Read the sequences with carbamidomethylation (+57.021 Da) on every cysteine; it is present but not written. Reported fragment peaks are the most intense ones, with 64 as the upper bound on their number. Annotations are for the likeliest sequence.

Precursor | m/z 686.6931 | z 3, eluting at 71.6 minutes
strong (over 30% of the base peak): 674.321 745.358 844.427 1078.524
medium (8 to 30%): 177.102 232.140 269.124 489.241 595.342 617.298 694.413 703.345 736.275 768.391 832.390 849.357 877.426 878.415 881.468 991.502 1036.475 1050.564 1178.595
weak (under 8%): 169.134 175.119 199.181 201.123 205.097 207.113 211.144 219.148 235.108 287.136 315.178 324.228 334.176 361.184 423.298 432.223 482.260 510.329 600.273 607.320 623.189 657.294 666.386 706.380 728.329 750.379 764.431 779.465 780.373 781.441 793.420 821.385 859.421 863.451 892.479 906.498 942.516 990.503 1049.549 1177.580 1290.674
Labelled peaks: 175.119 is y1; 232.140 is y2; 361.184 is y3; 432.223 is y4; 489.241 is y5; 617.298 is y6; 674.321 is y7; 745.358 is y8; 844.427 is y9; 991.502 is y10; 1078.524 is y11; 1177.580 is y12; 1290.674 is y13; 287.136 is b3; 768.391 is b8; 881.468 is b9; 600.273 is y6-NH3; 657.294 is y7-NH3; 728.329 is y8-NH3; 269.124 is b3-H2O; 750.379 is b8-H2O; 863.451 is b9-H2O; 1049.549 is b11-H2O; 1050.564 is b11-NH3; 207.113 is internal-SF-CO; 211.144 is internal-PL; 235.108 is internal-SF; 324.228 is internal-PLL; 334.176 is internal-VSF; 423.298 is internal-PLLV; 482.260 is internal-PSSPL; 510.329 is internal-PLLVS; 595.342 is internal-PSSPLL
First choice: ASQPSSPLLVSFVAGQGAEGR - 99%
PTMs: none
Chemical formula: C89H144N26O30
Calculated monoisotopic mass: 2057.0542 Da
Mass error: +1.6 ppm
Cleavages seen: 14 of 20

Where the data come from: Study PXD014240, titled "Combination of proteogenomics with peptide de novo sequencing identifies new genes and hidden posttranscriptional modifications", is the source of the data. Source species: Sordaria macrospora. Recorded for this sample: strain: R19027 (wild type); genotype: wild type; genome: PRJNA391581; material: mycelium; time: 7 days; medium: BMM liquid medium; method: trypsin digestion, pH 8. Digestion: trypsin.